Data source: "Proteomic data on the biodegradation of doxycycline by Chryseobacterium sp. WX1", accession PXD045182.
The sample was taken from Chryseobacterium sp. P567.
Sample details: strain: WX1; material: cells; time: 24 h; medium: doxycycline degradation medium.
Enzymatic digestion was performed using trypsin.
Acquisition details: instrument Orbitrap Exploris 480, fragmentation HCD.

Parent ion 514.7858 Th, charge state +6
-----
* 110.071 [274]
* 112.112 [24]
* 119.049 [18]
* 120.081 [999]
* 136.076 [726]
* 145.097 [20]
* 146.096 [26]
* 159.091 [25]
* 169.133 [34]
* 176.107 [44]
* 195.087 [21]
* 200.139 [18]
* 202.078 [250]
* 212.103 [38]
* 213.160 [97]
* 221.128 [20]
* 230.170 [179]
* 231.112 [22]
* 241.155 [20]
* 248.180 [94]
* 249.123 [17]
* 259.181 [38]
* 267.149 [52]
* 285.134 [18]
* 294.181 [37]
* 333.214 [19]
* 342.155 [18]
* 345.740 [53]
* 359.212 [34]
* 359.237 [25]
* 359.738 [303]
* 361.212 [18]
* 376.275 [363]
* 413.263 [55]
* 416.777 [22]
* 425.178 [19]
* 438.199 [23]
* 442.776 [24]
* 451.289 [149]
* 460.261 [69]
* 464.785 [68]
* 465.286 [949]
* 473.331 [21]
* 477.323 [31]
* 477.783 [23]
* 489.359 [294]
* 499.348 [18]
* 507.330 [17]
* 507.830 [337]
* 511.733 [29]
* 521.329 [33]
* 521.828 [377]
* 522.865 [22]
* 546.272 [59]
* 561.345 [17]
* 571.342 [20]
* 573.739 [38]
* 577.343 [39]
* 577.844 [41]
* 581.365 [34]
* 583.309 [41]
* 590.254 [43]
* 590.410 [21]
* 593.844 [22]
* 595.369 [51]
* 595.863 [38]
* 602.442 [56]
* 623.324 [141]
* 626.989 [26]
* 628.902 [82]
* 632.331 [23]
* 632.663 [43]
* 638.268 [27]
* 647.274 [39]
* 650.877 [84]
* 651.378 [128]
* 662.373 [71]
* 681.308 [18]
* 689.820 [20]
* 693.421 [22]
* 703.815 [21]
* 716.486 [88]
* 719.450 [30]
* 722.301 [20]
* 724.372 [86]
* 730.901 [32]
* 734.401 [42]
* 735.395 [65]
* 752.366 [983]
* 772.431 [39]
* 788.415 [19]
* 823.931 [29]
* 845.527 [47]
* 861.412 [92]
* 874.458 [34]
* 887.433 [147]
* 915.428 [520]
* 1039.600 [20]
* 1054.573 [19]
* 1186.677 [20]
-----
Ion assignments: 110.07 [imm(H)], 120.08 [imm(F)], 195.09 [internal GH], 212.10 [internal PN], 221.13 [internal FT-28], 230.17 [intact tag], 231.11 [internal FT-18], 249.12 [internal FT], 285.13 [internal HF], 333.21 [a1], 342.16 [internal HFG], 359.74 [b2^2], 361.21 [b1], 376.28 [y1], 425.18 [internal TADH], 465.29 [b4^2], 489.36 [y2], 521.83 [b5^2], 583.31 [y13^3], 593.84 [y8^2], 602.44 [y3], 632.33 [y14^3], 632.66 [y14^3 iso1], 662.37 [y9^2], 716.49 [y4], 730.90 [y10^2], 788.42 [y11^2], 823.93 [y12^2], 845.53 [y5], 874.46 [y13^2], 1039.60 [y7], 1186.68 [y8]
Call: [+229.1629]-MK[+229.1629]PNIFFTADHHFGHENIIK[+229.1629] [high, 99%]
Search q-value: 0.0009